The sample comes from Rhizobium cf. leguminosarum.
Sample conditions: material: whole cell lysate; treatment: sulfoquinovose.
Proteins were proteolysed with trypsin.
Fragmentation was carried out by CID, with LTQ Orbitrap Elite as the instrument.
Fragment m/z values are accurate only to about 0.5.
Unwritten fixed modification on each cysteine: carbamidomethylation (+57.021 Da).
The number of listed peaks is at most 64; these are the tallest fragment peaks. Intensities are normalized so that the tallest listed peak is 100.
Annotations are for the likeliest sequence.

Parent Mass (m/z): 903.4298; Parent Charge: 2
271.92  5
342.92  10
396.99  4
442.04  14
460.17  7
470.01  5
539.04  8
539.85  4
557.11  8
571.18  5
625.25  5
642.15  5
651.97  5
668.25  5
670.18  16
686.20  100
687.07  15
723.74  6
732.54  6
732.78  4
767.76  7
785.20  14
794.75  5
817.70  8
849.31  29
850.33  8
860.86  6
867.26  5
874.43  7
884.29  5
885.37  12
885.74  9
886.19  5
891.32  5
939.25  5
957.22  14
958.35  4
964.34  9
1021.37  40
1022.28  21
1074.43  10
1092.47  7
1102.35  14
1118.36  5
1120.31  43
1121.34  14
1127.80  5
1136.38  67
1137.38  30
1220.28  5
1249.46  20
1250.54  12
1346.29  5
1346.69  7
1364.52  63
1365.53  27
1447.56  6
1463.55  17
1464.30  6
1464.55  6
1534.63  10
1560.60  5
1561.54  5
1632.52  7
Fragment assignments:
m/z 271.92: b3
m/z 342.92: b4
m/z 442.04: b5
m/z 460.17: y4
m/z 539.04: b6-H2O
m/z 557.11: b6
m/z 571.18: y5-H2O
m/z 625.25: y11^2
m/z 642.15: a7
m/z 668.25: y6-H2O
m/z 670.18: b7
m/z 686.20: y6
m/z 687.07: y6 M+1
m/z 767.76: y14^2
m/z 785.20: b8
m/z 849.31: y7
m/z 850.33: y7 M+1
m/z 939.25: b10-H2O
m/z 957.22: b10
m/z 958.35: b10 M+1
m/z 964.34: y8
m/z 1021.37: y9
m/z 1022.28: y9 M+1
m/z 1102.35: b11-H2O
m/z 1118.36: y10-H2O
m/z 1120.31: b11
m/z 1121.34: b11 M+1
m/z 1136.38: y10
m/z 1137.38: y10 M+1
m/z 1249.46: y11
m/z 1250.54: y11 M+1
m/z 1346.29: b13
m/z 1364.52: y12
m/z 1365.53: y12 M+1
m/z 1447.56: b14
m/z 1463.55: y13
m/z 1534.63: y14
m/z 1560.60: b15
m/z 1561.54: b15 M+1
Ranking:
* DGVAVDIDGDYPETLAR (99%)
PTMs: none; Elemental formula: C77H120N20O30; Calculated mass: 1804.8479 Da; Matched intensity: 82%; Cleavages seen: 12 of 16; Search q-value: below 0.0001; Neutral mass: 1804.845 Da; Order taken from the database: D1-V3, P12-E13, A16-R17